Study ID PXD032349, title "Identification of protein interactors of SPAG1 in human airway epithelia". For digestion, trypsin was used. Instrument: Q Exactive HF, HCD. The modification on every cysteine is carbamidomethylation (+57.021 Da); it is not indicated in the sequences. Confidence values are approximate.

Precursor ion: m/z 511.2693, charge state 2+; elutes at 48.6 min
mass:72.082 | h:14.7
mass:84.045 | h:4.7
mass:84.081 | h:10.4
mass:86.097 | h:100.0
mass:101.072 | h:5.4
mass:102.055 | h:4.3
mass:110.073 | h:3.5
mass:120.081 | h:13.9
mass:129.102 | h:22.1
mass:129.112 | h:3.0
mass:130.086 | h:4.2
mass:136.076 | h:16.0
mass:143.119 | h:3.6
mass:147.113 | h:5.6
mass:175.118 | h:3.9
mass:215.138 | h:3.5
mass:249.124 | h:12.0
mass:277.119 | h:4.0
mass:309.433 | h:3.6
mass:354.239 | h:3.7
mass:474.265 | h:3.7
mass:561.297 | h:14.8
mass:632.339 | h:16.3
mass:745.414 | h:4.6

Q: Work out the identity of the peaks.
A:
175.118	y1 +R
474.265	y4 +LEG
561.297	y5 +S
632.339	y6 +A
745.414	y7 +L
277.119	b2 +EF
102.055	a1
249.124	a2
84.045	immonium E-H2O
86.097	immonium L/I
120.081	immonium F
129.112	immonium R

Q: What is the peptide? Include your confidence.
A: EFLASLEGR
Confidence: 98%

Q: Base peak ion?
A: m/z 86.097 corresponds to immonium L/I, i.e. the immonium ion of leucine or isoleucine.